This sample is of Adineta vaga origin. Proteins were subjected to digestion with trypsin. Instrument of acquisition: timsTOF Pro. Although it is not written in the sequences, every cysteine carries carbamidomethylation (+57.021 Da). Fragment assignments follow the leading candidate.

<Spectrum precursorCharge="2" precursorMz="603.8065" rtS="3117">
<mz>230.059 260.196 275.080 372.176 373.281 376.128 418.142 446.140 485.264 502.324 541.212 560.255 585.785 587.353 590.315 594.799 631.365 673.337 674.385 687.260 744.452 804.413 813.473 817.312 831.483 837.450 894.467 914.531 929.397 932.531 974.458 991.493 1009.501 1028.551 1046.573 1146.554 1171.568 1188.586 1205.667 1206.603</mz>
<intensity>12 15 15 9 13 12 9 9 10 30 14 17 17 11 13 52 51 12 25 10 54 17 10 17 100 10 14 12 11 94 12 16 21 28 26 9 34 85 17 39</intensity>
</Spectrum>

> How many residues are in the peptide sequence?
Length: 10 residues.

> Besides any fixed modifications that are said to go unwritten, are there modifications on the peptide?
No, there is none to report.

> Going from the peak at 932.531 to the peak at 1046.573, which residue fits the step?
The match is asparagine (N): gap 114.042, residue mass 114.043.

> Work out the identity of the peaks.
y2+ = 260.196; b2+ = 275.080; LEE internal = 372.176; y3+ = 373.281; b3+ = 376.128; LEEL internal = 485.264; y4+ = 502.324; parent-H2O++ = 594.799; y5+ = 631.365; y6+ = 744.452; y7-H2O+ = 813.473; b7-NH3+ = 817.312; y7+ = 831.483; b8-H2O+ = 929.397; y8+ = 932.531; y9+ = 1046.573; parent+ = 1206.603

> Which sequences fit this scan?
#1 CNTSLEELLK - 90%
#2 CNTSLEEILK - 10%
Leucine and isoleucine cannot be told apart here.